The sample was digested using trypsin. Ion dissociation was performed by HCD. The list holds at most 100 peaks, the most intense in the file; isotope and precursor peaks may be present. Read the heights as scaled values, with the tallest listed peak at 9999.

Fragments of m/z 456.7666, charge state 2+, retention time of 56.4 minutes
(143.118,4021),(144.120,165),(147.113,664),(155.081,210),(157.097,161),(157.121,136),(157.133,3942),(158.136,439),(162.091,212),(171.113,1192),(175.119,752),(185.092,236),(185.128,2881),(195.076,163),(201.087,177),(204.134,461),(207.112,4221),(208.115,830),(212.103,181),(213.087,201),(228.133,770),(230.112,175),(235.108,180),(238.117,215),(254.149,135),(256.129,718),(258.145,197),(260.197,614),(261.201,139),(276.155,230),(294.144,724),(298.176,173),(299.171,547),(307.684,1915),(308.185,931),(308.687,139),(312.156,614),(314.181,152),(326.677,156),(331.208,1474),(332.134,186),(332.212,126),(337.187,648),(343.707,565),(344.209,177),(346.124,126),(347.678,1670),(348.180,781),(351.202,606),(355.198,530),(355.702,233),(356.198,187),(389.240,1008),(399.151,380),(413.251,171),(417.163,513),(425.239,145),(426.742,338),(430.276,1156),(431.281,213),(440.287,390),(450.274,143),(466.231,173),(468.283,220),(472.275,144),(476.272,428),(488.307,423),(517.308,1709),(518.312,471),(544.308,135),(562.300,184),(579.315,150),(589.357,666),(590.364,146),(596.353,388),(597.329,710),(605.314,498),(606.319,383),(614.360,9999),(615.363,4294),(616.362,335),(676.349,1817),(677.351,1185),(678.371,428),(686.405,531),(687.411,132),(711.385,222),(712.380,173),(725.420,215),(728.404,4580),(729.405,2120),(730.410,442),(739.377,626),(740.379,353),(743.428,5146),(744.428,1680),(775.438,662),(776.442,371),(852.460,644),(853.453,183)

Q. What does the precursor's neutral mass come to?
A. From (m/z − 1.00728) × 2 we get 911.519 Da.

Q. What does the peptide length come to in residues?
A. The peptide has 9 residues.

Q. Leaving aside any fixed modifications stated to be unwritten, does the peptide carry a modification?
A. No modifications to list.

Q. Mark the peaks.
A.
- 157.097: VG internal
- 157.133: a2
- 158.136: a2 isotope
- 175.119: y1
- 185.092: PS internal
- 185.128: b2
- 212.103: NP internal
- 228.133: LN internal
- 299.171: b3
- 307.684: y6++
- 308.185: y6++ isotope
- 308.687: y6++ 2nd isotope
- 314.181: y3-NH3
- 331.208: y3
- 332.212: y3 isotope
- 413.251: y4-NH3
- 430.276: y4
- 431.281: y4 isotope
- 466.231: b5-NH3
- 517.308: y5
- 518.312: y5 isotope
- 596.353: y6-H2O
- 597.329: y6-NH3
- 614.360: y6
- 615.363: y6 isotope
- 616.362: y6 2nd isotope
- 728.404: y7
- 729.405: y7 isotope
- 730.410: y7 2nd isotope

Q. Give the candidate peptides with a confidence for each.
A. ALNPSVGVR
Match confidence: 0.99
Alternative assignments: n/a

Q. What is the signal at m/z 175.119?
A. m/z 175.119 is due to y1, that is, the last residue (R), charge 1+.